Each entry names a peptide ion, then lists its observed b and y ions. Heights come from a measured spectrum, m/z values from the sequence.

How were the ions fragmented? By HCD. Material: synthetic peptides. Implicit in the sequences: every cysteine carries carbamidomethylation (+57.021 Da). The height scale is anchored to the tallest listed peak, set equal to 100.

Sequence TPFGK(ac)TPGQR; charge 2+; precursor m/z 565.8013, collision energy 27
1. 175.119 4 <y1>
2. 199.108 19 <b2>
3. 346.176 14 <b3>
4. 360.199 2 <y3>
5. 364.706 3 <y6++>
6. 393.217 1 <y7++>
7. 403.198 6 <b4>
8. 457.252 47 <y4>
9. 466.751 35 <y8++>
10. 515.277 100 <y9++>
11. 558.299 35 <y5>
12. 573.303 11 <b5>
13. 674.351 10 <b6>
14. 728.405 11 <y6>
15. 785.426 52 <y7>
16. 932.495 42 <y8>
17. 956.484 2 <b9>
18. 1029.548 2 <y9>

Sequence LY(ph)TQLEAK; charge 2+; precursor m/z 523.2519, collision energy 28
1. 147.113 26 <y1>
2. 218.150 43 <y2>
3. 347.193 17 <y3>
4. 357.121 64 <b2>
5. 458.169 14 <b3>
6. 460.277 19 <y4>
7. 586.227 19 <b4>
8. 588.335 12 <y5>
9. 689.383 100 <y6>
10. 699.311 11 <b5>
11. 828.354 8 <b6>
12. 899.391 2 <b7>
13. 932.412 78 <y7>

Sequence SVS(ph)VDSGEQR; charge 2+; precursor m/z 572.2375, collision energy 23
1. 175.119 6 <y1>
2. 187.108 51 <b2>
3. 303.178 9 <y2>
4. 354.106 18 <b3>
5. 432.220 2 <y3>
6. 479.187 10 <y8++>
7. 489.242 15 <y4>
8. 528.721 7 <y9++>
9. 568.201 13 <b5>
10. 576.274 30 <y5>
11. 655.233 3 <b6>
12. 691.301 89 <y6>
13. 790.369 21 <y7>
14. 957.367 100 <y8>

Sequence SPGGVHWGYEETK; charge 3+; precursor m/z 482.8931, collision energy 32
1. 147.113 37 <y1>
2. 185.092 24 <b2>
3. 242.114 2 <b3>
4. 248.160 65 <y2>
5. 268.135 2 <b6++>
6. 299.135 3 <b4>
7. 377.203 8 <y3>
8. 398.203 5 <b5>
9. 456.709 6 <y7++>
10. 506.246 12 <y4>
11. 525.238 45 <y8++>
12. 535.262 5 <b6>
13. 574.772 3 <y9++>
14. 603.283 10 <y10++>
15. 631.794 100 <y11++>
16. 669.309 14 <y5>
17. 680.320 24 <y12++>
18. 726.330 69 <y6>
19. 912.410 40 <y7>
20. 1049.469 11 <y8>
21. 1070.469 2 <b10>

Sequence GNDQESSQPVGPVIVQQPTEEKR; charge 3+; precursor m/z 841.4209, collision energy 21
1. 172.072 3 <b2>
2. 287.099 4 <b3>
3. 303.214 1 <y2>
4. 380.203 3 <y6++>
5. 415.157 7 <b4>
6. 444.233 2 <y7++>
7. 508.262 5 <y8++>
8. 544.200 11 <b5>
9. 557.796 8 <y9++>
10. 614.338 4 <y10++>
11. 631.232 4 <b6>
12. 712.399 4 <y12++>
13. 718.264 4 <b7>
14. 740.910 19 <y13++>
15. 759.400 7 <y6>
16. 790.444 2 <y14++>
17. 838.970 100 <y15++>
18. 846.322 15 <b8>
19. 887.458 2 <y7>
20. 902.999 12 <y16++>
21. 946.515 16 <y17++>
22. 990.031 30 <y18++>
23. 1015.517 3 <y8>
24. 1042.444 3 <b10>
25. 1054.553 15 <y19++>
26. 1114.585 1 <y9>
27. 1118.582 2 <y20++>
28. 1176.095 2 <y21++>
29. 1408.670 1 <b14>

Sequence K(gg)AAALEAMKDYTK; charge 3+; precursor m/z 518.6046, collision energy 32
1. 147.113 41 <y1>
2. 228.632 1 <b4++>
3. 248.160 19 <y2>
4. 314.182 17 <b2>
5. 327.676 8 <y5++>
6. 349.695 3 <b6++>
7. 385.219 22 <b3>
8. 393.197 17 <y6++>
9. 411.224 37 <y3>
10. 428.715 36 <y7++>
11. 456.257 35 <b4>
12. 493.237 17 <y8++>
13. 526.251 37 <y4>
14. 549.779 31 <y9++>
15. 569.341 29 <b5>
16. 572.295 10 <b10++>
17. 585.297 37 <y10++>
18. 620.816 100 <y11++>
19. 653.827 3 <b11++>
20. 654.346 47 <y5>
21. 656.334 68 <y12++>
22. 698.383 18 <b6>
23. 704.350 2 <b12++>
24. 769.420 11 <b7>
25. 785.386 33 <y6>
26. 856.423 44 <y7>
27. 900.461 4 <b8>
28. 985.466 30 <y8>
29. 1098.550 10 <y9>
30. 1169.587 5 <y10>
31. 1240.624 3 <y11>
32. 1311.661 2 <y12>